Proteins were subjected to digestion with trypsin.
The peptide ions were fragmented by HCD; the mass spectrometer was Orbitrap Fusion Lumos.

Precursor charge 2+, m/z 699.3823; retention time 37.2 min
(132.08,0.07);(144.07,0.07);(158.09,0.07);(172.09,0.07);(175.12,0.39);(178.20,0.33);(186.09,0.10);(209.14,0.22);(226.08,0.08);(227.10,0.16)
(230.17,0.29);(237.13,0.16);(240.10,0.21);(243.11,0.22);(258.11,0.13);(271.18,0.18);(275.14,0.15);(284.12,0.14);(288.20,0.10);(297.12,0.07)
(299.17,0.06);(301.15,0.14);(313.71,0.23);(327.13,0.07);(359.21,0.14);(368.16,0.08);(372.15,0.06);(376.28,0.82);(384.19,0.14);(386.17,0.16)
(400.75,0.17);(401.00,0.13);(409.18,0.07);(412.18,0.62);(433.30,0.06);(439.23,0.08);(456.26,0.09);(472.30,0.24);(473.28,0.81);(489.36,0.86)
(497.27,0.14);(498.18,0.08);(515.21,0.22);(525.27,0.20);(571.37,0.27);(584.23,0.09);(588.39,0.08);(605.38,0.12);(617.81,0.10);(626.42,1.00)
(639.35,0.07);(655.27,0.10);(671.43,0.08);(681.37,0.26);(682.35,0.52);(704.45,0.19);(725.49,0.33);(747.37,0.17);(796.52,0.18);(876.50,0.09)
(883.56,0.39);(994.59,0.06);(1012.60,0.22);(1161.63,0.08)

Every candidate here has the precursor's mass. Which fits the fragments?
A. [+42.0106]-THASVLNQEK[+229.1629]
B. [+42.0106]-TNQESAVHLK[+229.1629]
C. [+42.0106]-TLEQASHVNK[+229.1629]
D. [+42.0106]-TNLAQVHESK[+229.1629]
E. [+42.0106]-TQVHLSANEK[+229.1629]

The answer is [+42.0106]-TNQESAVHLK[+229.1629], option B. The matched b and y ions number 2 for A, 11 for B, 2 for C, 3 for D and 2 for E.

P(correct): 0.99
Peak labels: 626.42 [y3], 489.36 [y2], 376.28 [y1], 883.56 [y6], 725.49 [y4], 230.17 [intact tag], 1012.60 [y7], 515.21 [b4], 240.10 [b2-H2O], 796.52 [y5], 386.17 [b3], 258.11 [b2], 655.27 [b6-H2O], 584.23 [b5-H2O], 368.16 [b3-H2O], 498.18 [b4-NH3], 144.07 [b1], 372.15 [NQE internal], 994.59 [y7-H2O]